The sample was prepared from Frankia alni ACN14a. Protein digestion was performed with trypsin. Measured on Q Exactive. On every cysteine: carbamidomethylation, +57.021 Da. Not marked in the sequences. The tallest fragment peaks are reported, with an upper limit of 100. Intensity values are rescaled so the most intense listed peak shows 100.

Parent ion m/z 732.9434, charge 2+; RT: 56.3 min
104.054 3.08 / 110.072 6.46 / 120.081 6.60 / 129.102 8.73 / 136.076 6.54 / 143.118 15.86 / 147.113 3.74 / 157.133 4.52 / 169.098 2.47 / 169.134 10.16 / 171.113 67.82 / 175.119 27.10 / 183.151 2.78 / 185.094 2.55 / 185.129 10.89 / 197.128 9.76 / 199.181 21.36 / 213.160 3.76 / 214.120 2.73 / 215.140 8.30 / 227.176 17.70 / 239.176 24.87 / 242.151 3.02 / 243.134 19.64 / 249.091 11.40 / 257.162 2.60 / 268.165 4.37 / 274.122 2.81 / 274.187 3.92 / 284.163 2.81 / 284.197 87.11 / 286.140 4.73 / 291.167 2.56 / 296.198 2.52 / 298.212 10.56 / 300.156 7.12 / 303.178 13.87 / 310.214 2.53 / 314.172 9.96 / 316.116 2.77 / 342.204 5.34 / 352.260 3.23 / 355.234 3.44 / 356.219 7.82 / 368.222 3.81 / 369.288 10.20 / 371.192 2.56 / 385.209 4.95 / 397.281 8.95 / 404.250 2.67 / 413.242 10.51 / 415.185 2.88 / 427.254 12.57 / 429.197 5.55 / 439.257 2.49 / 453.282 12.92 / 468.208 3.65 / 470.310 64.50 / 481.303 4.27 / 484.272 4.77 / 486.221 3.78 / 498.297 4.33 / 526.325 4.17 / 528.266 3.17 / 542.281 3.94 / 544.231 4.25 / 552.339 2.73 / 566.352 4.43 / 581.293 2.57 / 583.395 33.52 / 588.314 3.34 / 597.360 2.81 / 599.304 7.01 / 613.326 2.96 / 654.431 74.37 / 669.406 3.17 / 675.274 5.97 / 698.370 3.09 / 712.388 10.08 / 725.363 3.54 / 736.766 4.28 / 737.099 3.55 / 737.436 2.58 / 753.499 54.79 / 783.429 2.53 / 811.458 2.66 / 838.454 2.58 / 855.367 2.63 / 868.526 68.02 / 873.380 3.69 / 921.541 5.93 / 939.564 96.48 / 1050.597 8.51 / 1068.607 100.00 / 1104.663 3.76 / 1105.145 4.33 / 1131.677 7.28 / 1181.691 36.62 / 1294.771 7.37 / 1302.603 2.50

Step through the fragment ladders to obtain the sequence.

In neutral form, the 2+ precursor at m/z 732.9434 has a mass of 1463.872 Da.

From a start of water plus a proton (19.018), the y ions read from the C-terminal end:
y1 175.119: +156.101 = R
y2 274.187: +99.068 = V
y4 470.310: +196.123 = a gap (could be P + V, in either order)
y5 583.395: +113.085 = L/I
y6 654.431: +71.036 = A
y7 753.499: +99.068 = V
y8 868.526: +115.027 = D
y9 939.564: +71.038 = A
y10 1068.607: +129.043 = E
y11 1181.691: +113.084 = L/I
y12 1294.771: +113.080 = L/I
End of the y ladder to MH+: 170.11 = a gap (could be A + V, or G + L/I, in either order)

b ladder, starting at 1.007 for a proton, read from the N-terminus:
b2 171.113: +170.106 = a gap (could be A + V, or G + L/I, in either order)
b3 284.197: +113.084 = L/I
b4 397.281: +113.084 = L/I
b5 526.325: +129.044 = E
b6 597.360: +71.035 = A
b7 712.388: +115.028 = D
b8 811.458: +99.070 = V

These singly charged ions give only part of the sequence: [170.106]LLEADVAL[196.123]VR. Leu and Ile weigh the same, so both are written L.

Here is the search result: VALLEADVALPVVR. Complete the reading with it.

170.106 Da is VA, whose residues add up to 170.106.
196.123 Da is PV, whose residues add up to 196.121.
The peptide's calculated mass is 1463.871 Da.

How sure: 99%
Fragment ions:
1068.607 y10
939.564 y9
284.197 b3
654.431 y6
868.526 y8
171.113 b2
470.310 y4
753.499 y7
1181.691 y11
583.395 y5
175.119 y1
199.181 int(LL-CO)
243.134 int(LE)
227.176 int(LL)
143.118 a2
453.282 y4-NH3
427.254 int(ALLE)
185.129 int(AL)
298.212 int(ALL)
369.288 a4
169.134 int(PV-CO)
712.388 b7
314.172 int(LEA)
197.128 int(PV)
397.281 b4
1050.597 y10-H2O
215.140 int(LE-CO)
356.219 int(LLE)
1294.771 y12
429.197 int(LEAD)
286.140 int(ADV)
157.133 int(AL-CO)
526.325 b5
274.187 y2
415.185 int(EADV)
597.360 b6
316.116 int(EAD)
811.458 b8
257.162 y2-NH3
310.214 int(LPV)
296.198 int(PVV)